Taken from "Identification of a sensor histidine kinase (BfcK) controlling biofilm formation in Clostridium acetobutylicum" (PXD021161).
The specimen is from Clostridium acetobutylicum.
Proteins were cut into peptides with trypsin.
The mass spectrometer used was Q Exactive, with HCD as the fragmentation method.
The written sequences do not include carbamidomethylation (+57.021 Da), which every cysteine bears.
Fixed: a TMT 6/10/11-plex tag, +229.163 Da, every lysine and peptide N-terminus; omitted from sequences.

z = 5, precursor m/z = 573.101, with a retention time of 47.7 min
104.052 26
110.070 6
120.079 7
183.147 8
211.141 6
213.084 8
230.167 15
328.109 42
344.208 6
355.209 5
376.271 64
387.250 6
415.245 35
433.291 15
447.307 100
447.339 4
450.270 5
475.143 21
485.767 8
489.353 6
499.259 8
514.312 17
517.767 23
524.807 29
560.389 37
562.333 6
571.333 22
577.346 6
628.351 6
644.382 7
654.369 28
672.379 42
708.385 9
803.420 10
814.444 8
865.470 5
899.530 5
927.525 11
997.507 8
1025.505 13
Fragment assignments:
376.271: y1 +K
447.307: y2 +A
560.389: y3 +I
517.767: y7++
344.208: b1 +N
415.245: b2 +A
514.312: b3 +V
571.333: b4 +G
672.379: b5 +T
803.420: b6 +M
485.767: y7-CH4SO++
654.369: b5-H2O
865.470: b16-H3PO4++
387.250: a2
644.382: a5
183.147: int(PL-CO)
211.141: int(PL)
213.084: int(PD)
328.109: int(PDD)
475.143: int(PDDM(ox))
104.052: Imm-M
110.070: Imm-H
230.167: cleaved tag
Top candidate: NAVGTMPLVLHGGT(ph)GIPDDM(ox)IAK - 90%
Calculated mass: 2860.4634 Da | Share of listed intensity explained: 78% | Bond coverage: 10 of 22 | Neutral mass: 2860.469 Da | Order not shown by the fragments: P7-I16, P17-M20